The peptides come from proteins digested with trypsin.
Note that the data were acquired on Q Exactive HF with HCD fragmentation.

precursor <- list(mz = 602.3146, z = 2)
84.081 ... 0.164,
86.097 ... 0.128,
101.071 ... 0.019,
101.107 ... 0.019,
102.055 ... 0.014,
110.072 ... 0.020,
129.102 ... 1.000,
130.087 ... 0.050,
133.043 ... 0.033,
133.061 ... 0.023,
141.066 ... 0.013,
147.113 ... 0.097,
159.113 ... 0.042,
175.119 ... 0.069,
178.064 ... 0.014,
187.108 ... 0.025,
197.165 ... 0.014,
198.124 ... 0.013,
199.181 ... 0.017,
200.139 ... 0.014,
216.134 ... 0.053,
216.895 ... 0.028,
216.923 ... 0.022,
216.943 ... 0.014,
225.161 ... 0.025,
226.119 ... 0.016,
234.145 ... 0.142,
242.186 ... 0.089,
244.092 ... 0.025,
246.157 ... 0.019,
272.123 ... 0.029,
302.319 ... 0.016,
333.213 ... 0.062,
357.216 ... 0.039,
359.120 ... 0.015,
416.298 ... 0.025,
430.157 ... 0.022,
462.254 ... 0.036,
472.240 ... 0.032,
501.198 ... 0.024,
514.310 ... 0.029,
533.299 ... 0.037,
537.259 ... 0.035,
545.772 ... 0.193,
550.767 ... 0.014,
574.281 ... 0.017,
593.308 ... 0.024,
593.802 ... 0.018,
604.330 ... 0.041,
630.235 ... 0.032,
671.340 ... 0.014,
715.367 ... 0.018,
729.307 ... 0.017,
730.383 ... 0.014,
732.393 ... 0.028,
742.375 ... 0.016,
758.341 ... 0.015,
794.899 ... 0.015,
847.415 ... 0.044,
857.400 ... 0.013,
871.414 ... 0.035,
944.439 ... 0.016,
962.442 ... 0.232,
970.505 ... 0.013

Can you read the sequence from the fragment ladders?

The precursor's neutral mass is 1202.615 Da, given m/z 602.3146 and charge 2+.

y ladder from the C-terminus, baseline water + proton = 19.018:
y1 147.113: +128.095 = K
y2 234.145: +87.032 = S
y3 333.213: +99.068 = V
y4 462.254: +129.041 = E
y6 604.330: +142.076 = maybe A + A
y7 732.393: +128.063 = Q
y8 847.415: +115.022 = D
y9 962.442: +115.027 = D
End of the y ladder to MH+: 241.18 = possibly K + L/I (order not shown)

b-ion series, N-terminus onward, starting at 1.007 (a proton):
b2 242.186: +241.179 = possibly K + L/I (order not shown)
b3 357.216: +115.030 = D
b4 472.240: +115.024 = D
b6 671.340: +199.100 = possibly A + Q (order not shown)
b7 742.375: +71.035 = A
b8 871.414: +129.039 = E
Delta mass, final b ion to full peptide (MH+ minus water): 314.20 = a gap, left open

b 671.340 plus y 604.330 differs from the neutral mass plus two protons by 71.04 = A

From these steps alone: [gap 241.179]DDQAAEVSK.

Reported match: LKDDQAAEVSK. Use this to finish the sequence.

241.179 = LK (calculated 241.179)
Calculated mass 1202.614 Da; observed 1202.615 Da.

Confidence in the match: 0.99
Fragment ions: imm. K-NH3 84.081, imm. L/I 86.097, imm. Q 101.071, imm. K 101.107, imm. E 102.055, y_1-H2O+ 129.102, y_1-NH3+ 130.087, y_1+ 147.113, internal-VS-CO 159.113, internal-VS 187.108, y_2-H2O+ 216.134, b_2-NH3+ 225.161, y_2+ 234.145, b_2+ 242.186, internal-DQ 244.092, internal-AAE 272.123, y_3+ 333.213, b_3+ 357.216, internal-DDQ 359.120, internal-DDQA 430.157, y_4+ 462.254, b_4+ 472.240, y_10-NH3++ 537.259, y_10++ 545.772, parent-H2O++ 593.308, parent-NH3++ 593.802, y_6+ 604.330, b_6+ 671.340, y_7-NH3+ 715.367, y_7+ 732.393, b_7+ 742.375, y_8+ 847.415, b_8+ 871.414, y_9-H2O+ 944.439, y_9+ 962.442